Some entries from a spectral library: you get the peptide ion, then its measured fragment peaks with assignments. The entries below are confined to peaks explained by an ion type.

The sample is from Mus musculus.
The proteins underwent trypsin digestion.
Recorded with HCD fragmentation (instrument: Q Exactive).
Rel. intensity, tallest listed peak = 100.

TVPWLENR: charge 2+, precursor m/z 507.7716
72.0813	2	V immonium
74.0606	1	a1
159.0913	1	W immonium
173.1282	56	a2
175.1180	1	y1
201.1229	13	b2
256.1435	11	PW-CO internal
284.1386	16	PW internal
289.1610	6	y2
359.1861	1	y5^2
397.2217	2	PWL internal
407.7130	100	y6^2
418.2041	6	y3
526.2657	2	PWLE internal
531.2875	34	y4
717.3655	23	y5
797.3894	1	y6-NH3
814.4172	52	y6
Probability: 99%